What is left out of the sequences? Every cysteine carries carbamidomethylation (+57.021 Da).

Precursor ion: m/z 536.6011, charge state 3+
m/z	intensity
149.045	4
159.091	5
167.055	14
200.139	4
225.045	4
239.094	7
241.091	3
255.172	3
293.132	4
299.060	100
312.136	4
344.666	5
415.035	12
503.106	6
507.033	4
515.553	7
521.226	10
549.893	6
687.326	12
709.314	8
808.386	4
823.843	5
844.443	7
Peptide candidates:
- RPTMNSLVDCVTSK | tentative, 60%
- something unlisted | tentative, 40%
What each peak is: b6 at 687.326, y6 at 709.314, y7 at 808.386

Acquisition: The sample material stems from Caenorhabditis elegans. Recorded for this sample: material: whole worm lysate, RNA bait pulldown; time: gravid adult; medium: NGM plates with E. coli HB101. Proteolysis: trypsin. Acquired on Q Exactive. The peak lists were processed by MaxQuant, which moves fragments of known charge to their 1+ m/z.